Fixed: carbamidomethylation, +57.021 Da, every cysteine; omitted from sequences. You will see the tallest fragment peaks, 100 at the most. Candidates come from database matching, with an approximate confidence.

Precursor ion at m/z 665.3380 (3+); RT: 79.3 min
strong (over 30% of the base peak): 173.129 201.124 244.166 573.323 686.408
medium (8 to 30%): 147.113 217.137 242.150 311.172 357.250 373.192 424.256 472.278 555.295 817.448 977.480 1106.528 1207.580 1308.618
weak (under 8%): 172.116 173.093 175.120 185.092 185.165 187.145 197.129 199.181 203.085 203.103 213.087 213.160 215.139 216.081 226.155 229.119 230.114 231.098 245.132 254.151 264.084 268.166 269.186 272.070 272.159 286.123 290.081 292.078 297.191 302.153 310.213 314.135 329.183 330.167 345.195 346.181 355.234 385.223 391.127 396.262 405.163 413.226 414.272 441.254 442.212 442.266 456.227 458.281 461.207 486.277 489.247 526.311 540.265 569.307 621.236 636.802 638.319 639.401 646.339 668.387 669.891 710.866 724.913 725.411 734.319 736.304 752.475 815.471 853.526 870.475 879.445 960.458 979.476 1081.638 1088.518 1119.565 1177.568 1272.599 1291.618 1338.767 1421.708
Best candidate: SIAGLMITTECMITDLPK - very high, 99%
Chemical formula: C85H148N20O28S3
Error: -0.6 ppm
Intensity explained: 73%
Backbone bonds with an ion: 15 of 17
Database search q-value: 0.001
Taxon: Photorhabdus laumondii
Measured neutral mass: 1992.992 Da
Residues the ladder does not order: S1-I2, M6-I7
Peak assignments:
mz,ion
147.113,y1
244.166,y2
357.250,y3
472.278,y4
817.448,y7
977.480,y8
489.247,y8++
1106.528,y9
1207.580,y10
201.124,b2
272.159,b3
329.183,b4
442.266,b5
686.408,b7
1177.568,b11
1308.618,b12
1421.708,b13
226.155,y2-H2O
960.458,y8-NH3
1088.518,y9-H2O
1291.618,y11-NH3
254.151,b3-H2O
311.172,b4-H2O
424.256,b5-H2O
555.295,b6-H2O
668.387,b7-H2O
870.475,b9-H2O
173.129,a2
414.272,a5
185.092,int(TT-H2O)
187.145,int(IT-CO)
197.129,int(IT-H2O)
203.103,int(TT)
213.087,int(TE-H2O)
215.139,int(IT)
217.137,int(LM-CO)
229.119,int(DL)
231.098,int(TE)
242.150,int(IAG)
245.132,int(LM)
264.084,int(CM-CO)
272.070,int(EC-H2O)
290.081,int(EC)
292.078,int(CM)
302.153,int(GLM)
330.167,int(ITD)
346.181,int(MIT)
355.234,int(IAGL)
373.192,int(AGLM)
391.127,int(TEC)
405.163,int(CMI)
461.207,int(MITD)

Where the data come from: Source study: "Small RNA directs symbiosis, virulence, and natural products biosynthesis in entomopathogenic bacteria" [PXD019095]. Sample from Photorhabdus laumondii. The study examines how the Hfq-dependent small RNA ArcZ controls specialized metabolite production in entomopathogenic bacteria by base-pairing with the mRNA of the repressor HexA. Label-free proteomics of bacterial cell pellets was used alongside transcriptomics to describe the regulon. Digestion of the proteins employed trypsin. Instrument used: Q Exactive.